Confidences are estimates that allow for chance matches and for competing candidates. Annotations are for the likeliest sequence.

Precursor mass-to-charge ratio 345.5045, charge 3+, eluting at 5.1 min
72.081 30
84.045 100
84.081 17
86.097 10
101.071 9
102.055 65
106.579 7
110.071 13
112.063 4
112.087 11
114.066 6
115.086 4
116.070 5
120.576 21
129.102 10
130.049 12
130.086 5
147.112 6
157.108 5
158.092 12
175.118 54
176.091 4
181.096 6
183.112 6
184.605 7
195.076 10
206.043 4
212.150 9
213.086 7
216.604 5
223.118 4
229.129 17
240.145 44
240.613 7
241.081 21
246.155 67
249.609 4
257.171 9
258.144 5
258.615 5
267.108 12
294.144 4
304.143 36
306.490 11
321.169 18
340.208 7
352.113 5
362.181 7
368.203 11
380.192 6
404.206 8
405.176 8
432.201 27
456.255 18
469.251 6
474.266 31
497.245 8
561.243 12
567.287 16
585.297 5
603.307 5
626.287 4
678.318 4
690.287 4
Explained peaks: y1 175.12 | y2 246.16 | y4 474.27 | y5 603.31 | b2 304.14 | b3 432.20 | b3^2+ 216.60 | b4 561.24 | b5 690.29 | y1-H2O 157.11 | y1-NH3 158.09 | y2-NH3 229.13 | y4-H2O 456.26 | y5-H2O 585.30 | b2-CH4SO 240.15 | b3-CH4SO 368.20 | b4-CH4SO 497.25 | b5-CH4SO 626.29 | a3 404.21 | imm(V) 72.08 | imm(E-H2O) 84.05 | imm(Q) 101.07 | imm(E) 102.06 | imm(R-NH3) 112.09
Peptide call: RM[Oxidation]QEEVAR
Conf.: very strong, 99%
PTMs: oxidation on M2
Theoretical neutral mass: 1033.4975 Da
Share of listed intensity explained: 64%
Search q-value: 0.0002
From protein: Plectin (Plec, Q9QXS1)
Species: Mus musculus

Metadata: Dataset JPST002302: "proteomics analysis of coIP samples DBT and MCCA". The sample originates from Mus musculus. Co-immunoprecipitation proteomics from mouse hearts to examine interaction partners of BCKDH complex component DBT and of MCCA in wild type versus mitolnc-deficient mice. Specific antibody pull-downs are compared with IgG control pull-downs, with three biological replicates per group, each analysed as several runs. The proteins had been digested by trypsin. The instrument was Q Exactive, and the fragmentation method was HCD.